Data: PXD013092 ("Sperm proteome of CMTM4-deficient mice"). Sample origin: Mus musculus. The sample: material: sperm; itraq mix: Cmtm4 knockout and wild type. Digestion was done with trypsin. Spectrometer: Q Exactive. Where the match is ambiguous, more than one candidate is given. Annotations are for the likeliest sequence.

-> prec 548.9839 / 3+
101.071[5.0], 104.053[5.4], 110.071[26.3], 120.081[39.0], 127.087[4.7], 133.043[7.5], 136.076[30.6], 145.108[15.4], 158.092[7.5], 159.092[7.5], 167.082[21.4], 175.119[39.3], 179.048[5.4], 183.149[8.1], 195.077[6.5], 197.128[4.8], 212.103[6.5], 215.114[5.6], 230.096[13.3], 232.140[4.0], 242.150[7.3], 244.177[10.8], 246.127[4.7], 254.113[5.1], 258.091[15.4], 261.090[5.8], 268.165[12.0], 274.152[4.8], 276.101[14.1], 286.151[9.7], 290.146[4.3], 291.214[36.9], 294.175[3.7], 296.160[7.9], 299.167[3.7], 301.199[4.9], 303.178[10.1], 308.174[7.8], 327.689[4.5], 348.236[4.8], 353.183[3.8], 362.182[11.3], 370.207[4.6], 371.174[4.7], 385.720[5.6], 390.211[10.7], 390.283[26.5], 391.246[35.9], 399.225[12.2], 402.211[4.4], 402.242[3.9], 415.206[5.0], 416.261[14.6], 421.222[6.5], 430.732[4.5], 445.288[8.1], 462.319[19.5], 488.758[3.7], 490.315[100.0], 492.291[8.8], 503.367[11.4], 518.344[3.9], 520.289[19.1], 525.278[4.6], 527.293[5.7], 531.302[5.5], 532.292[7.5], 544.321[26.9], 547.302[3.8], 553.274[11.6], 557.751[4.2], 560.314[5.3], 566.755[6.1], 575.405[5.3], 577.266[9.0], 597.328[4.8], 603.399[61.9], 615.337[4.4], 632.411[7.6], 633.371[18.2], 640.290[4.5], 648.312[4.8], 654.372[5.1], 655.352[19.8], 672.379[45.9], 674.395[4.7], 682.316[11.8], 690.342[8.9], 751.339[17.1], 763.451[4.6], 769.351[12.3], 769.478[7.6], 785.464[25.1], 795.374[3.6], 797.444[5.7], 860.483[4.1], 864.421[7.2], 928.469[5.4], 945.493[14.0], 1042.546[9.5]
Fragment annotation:
175.119: y1
303.178: y2
416.261: y3
544.321: y4
672.379: y5
785.464: y6
945.493: y7
1042.546: y8
244.177: b1
391.246: b2
490.315: b3
603.399: b4
860.483: b6
158.092: y1-NH3
286.151: y2-NH3
527.293: y4-NH3
655.352: y5-NH3
928.469: y7-NH3
462.319: a3
575.405: a4
230.096: internal-PC(cam)-CO
242.150: internal-IQ
258.091: internal-PC(cam)
370.207: internal-IQQ
371.174: internal-LPC(cam)
101.071: Q immonium
120.081: F immonium
133.043: C(cam) immonium
145.108: intact tag
Putative peptide: (itraq4)-VFVLPC(cam)IQQIQR
Posterior probability: 99%
Modified residues: an iTRAQ 4-plex tag on the N-terminus and carbamidomethylation on C6
Elemental formula: C72[13C]3H125N20[15N]O18S
Calculated mass: 1643.9303 Da
Precursor mass error: -0.3 ppm
Matched intensity: 49%
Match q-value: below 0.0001
Residues the ladder does not order: none